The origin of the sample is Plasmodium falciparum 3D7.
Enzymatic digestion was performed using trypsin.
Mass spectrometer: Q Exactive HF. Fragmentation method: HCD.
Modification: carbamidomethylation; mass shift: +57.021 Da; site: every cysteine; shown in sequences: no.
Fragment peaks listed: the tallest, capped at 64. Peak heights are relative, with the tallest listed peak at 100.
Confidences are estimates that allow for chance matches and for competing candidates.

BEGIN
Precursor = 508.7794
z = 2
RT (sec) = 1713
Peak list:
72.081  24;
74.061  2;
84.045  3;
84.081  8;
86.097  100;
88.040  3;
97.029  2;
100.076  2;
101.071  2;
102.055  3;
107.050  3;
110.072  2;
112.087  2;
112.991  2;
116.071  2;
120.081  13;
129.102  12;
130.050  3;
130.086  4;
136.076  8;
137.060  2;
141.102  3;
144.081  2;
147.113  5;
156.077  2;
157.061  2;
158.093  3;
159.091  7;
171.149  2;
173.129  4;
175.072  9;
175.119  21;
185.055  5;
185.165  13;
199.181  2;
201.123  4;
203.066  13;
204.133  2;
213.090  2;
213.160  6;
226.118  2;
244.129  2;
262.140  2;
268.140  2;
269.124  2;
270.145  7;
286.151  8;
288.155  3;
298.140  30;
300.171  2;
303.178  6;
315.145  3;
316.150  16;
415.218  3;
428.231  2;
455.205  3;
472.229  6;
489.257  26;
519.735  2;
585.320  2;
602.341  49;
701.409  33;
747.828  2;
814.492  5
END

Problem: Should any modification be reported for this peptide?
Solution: No.

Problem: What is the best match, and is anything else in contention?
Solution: DSLVIWQR
Posterior probability: 99%

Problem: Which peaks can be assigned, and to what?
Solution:
- 175.12: y1
- 303.18: y2
- 489.26: y3
- 602.34: y4
- 701.41: y5
- 814.49: y6
- 203.07: b2
- 316.15: b3
- 415.22: b4
- 158.09: y1-NH3
- 286.15: y2-NH3
- 472.23: y3-NH3
- 585.32: y4-NH3
- 185.06: b2-H2O
- 298.14: b3-H2O
- 88.04: a1
- 175.07: a2
- 288.16: a3
- 173.13: SL-CO internal
- 185.17: LV-CO internal
- 201.12: SL internal
- 213.16: LV internal
- 300.17: IW internal
- 315.15: WQ internal
- 428.23: IWQ internal
- 72.08: imm. V
- 84.05: imm. Q-NH3
- 86.10: imm. L/I
- 101.07: imm. Q
- 112.09: imm. R-NH3
- 159.09: imm. W